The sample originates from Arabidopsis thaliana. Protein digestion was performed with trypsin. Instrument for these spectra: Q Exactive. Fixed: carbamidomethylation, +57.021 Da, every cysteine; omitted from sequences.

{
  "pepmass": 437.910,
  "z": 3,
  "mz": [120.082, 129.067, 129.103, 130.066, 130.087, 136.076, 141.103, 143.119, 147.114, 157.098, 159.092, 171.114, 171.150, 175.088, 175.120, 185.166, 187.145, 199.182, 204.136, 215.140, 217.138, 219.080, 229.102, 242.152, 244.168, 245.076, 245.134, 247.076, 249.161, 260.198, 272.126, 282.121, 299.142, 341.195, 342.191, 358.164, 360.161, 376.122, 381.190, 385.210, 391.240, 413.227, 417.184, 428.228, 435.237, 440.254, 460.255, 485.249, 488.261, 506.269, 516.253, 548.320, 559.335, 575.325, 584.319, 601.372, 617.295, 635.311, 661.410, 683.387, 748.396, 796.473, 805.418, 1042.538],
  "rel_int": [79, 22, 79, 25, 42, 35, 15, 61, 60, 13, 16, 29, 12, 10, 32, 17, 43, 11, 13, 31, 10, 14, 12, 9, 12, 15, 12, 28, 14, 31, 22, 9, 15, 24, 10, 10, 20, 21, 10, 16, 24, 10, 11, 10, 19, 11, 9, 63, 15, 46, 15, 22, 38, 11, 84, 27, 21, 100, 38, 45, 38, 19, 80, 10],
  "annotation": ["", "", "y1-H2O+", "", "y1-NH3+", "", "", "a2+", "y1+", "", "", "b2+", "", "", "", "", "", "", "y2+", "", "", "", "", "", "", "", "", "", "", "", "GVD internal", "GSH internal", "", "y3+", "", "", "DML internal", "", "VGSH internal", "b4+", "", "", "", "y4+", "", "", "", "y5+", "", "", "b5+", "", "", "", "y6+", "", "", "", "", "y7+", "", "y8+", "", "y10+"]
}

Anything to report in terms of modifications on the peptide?
Negative.

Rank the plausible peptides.
#1 LGVDMLVVGSHGK (almost certain, 99%)

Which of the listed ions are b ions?
b2, b4 and b5.

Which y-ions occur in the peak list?
y1, y2, y3, y4, y5, y6, y7, y8 and y10.

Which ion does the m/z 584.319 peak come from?
The ion y6+ gives the peak at m/z 584.319; it corresponds to the last 6 residues (VGSHGK), charge 1+.

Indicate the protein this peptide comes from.
(thale cress) hypothetical protein (At1g68300, A0A178W6R0), residues 118 to 130.